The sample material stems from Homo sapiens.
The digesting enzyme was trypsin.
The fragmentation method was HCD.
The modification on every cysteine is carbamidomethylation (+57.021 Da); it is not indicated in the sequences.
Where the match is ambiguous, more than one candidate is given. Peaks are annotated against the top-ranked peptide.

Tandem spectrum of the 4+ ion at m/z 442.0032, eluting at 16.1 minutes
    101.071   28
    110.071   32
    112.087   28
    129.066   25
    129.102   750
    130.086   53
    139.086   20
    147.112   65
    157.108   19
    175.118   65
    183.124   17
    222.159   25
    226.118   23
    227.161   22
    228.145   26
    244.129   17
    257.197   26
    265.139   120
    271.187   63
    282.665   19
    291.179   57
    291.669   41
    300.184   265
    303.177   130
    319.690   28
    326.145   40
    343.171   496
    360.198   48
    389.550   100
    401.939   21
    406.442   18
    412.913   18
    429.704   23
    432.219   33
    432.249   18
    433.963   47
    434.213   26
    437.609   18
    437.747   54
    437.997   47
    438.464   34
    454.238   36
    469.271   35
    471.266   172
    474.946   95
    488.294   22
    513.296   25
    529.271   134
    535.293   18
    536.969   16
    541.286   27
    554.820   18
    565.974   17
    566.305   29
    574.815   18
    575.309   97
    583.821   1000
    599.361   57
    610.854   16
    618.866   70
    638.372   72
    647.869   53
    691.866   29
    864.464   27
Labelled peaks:
175.118 → y1 +R
303.177 → y2 +Q
432.219 → y3 +E
529.271 → y4 +P
265.139 → y4++
535.293 → y9++
583.821 → y10++ +P
389.550 → y10+++
647.869 → y11++ +K
432.249 → y11+++
474.946 → y12+++ +K
536.969 → y14+++ +AD
228.145 → b2 +RA
343.171 → b3 +D
471.266 → b4 +K
599.361 → b5 +K
300.184 → b5++
554.820 → b10++
618.866 → b11++ +K
412.913 → b11+++
157.108 → y1-H2O
574.815 → y10-H2O++
575.309 → y10-NH3++
326.145 → b3-NH3
454.238 → b4-NH3
291.179 → b5-H2O++
291.669 → b5-NH3++
437.747 → parent-NH3++++
244.129 → internal DK
257.197 → internal KK
638.372 → internal PARGQK
101.071 → Q immonium
112.087 → R-NH3 immonium
437.997 → parent-NH3++++ 13C
Match: RADKKPARGQKPEQR 99%
Elemental formula: C73H129N29O22
Precursor mass error: -1.7 ppm
Protein: Histone H1.10 (H1-10, Q92522)
Protein positions: 156-170
Species: Homo sapiens
Measured neutral mass: 1763.984 Da
Order not fixed by the main ion series: A7-Q10